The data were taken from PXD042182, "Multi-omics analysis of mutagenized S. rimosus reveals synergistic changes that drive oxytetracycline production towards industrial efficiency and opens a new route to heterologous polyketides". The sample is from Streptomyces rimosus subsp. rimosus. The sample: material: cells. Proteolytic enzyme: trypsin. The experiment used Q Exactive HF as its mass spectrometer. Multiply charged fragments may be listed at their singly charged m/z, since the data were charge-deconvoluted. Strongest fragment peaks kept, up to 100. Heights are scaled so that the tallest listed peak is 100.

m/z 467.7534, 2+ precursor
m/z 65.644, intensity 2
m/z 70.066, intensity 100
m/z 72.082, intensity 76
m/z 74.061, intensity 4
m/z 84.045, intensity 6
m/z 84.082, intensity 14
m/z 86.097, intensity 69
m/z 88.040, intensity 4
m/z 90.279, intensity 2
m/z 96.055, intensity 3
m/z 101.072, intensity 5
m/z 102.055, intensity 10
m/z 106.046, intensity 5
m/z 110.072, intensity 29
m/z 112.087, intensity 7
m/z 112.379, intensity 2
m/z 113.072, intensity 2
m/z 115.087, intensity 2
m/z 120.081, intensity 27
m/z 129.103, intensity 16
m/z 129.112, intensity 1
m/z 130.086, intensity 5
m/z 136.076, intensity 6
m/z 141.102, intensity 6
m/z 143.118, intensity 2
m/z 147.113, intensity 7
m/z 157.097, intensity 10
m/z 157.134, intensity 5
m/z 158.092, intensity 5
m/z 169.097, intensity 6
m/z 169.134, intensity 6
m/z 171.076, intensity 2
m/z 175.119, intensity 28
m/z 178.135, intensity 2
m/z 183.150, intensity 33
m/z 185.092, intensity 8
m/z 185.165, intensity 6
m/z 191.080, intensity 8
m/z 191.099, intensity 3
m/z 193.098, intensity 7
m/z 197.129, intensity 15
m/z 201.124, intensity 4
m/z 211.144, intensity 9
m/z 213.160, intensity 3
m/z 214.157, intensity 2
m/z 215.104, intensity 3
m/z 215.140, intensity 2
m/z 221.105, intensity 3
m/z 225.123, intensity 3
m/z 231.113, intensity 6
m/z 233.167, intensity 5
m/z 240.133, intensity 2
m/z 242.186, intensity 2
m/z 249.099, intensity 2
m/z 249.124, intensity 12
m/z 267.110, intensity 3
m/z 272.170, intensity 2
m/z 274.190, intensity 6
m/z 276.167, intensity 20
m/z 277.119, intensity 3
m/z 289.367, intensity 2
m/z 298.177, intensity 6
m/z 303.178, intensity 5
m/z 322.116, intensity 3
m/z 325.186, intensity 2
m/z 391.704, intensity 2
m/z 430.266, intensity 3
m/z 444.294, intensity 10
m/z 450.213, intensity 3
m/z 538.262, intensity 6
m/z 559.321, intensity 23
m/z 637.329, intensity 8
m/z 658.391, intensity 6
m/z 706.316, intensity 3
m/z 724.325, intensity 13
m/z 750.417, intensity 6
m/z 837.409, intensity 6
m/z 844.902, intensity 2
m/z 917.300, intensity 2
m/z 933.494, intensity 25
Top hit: EFVDAVVR
Confidence: 98%
Modifications: none | Formula: C42H67N11O13 | Monoisotopic mass: 933.4920 Da | Bonds covered: 5 of 7 | Protein's organism: Streptomyces rimosus | Neutral mass: 933.492 Da
Peak identities: 72.082: immonium V | 175.119: y1 | 120.081: immonium F | 559.321: y5 | 249.124: a2 | 102.055: a1 | 444.294: y4 | 112.087: immonium R-NH3 | 658.391: y6 | 274.190: y2 | 84.045: immonium E-H2O | 158.092: y1-NH3 | 88.040: immonium D | 277.119: b2